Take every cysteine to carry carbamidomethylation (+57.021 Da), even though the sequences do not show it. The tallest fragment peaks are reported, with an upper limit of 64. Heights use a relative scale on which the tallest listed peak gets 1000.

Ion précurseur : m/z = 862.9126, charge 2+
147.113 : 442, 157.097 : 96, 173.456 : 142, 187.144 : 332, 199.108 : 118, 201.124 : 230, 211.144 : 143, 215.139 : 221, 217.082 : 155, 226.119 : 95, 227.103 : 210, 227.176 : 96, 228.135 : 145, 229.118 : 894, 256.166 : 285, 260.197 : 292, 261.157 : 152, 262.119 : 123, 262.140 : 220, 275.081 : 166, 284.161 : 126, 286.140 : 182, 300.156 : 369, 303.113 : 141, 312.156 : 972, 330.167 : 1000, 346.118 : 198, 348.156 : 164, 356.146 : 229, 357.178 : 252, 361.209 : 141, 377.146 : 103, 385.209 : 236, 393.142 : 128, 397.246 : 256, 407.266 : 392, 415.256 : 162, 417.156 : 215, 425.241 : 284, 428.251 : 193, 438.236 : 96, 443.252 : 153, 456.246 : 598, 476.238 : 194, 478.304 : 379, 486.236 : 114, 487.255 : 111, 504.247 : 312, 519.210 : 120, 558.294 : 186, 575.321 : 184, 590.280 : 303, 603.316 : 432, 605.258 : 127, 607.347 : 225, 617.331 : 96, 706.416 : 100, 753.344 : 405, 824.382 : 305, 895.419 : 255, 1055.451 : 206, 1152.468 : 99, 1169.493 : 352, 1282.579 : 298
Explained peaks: 147.113 -> y1 +K; 262.140 -> y2 +D; 361.209 -> y3 +V; 476.238 -> y4 +D; 590.280 -> y5 +N; 753.344 -> y6 +Y; 824.382 -> y7 +A; 895.419 -> y8 +A; 1055.451 -> y9 +C; 1169.493 -> y10 +N; 1282.579 -> y11 +I; 229.118 -> b2 +ID; 330.167 -> b3 +T; 443.252 -> b4 +I; 1152.468 -> y10-NH3; 312.156 -> b3-H2O; 425.241 -> b4-H2O; 201.124 -> a2; 415.256 -> a4; 187.144 -> internal TI-CO; 215.139 -> internal TI; 217.082 -> internal DT; 227.176 -> internal II; 228.135 -> internal IN; 275.081 -> internal NC; 303.113 -> internal CAA; 346.118 -> internal NCA; 393.142 -> internal YND; 417.156 -> internal NCAA
Likeliest peptide: IDTIINCAAYNDVDK [confident]
Elemental formula: C73H117N19O27S
Calculated mass: 1723.8087 Da
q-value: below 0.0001
Protein match: dTDP-4-dehydrorhamnose reductase (rfbD, D5RFH7)
Precursor neutral mass: 1723.811 Da
Residues whose order the peaks leave open: I1-D2

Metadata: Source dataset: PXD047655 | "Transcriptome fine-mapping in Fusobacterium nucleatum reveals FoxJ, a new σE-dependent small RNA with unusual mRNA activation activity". Source organism: Fusobacterium nucleatum subsp. nucleatum ATCC 23726. Cleavage enzyme: trypsin. Recorded with HCD fragmentation (instrument: Orbitrap Fusion).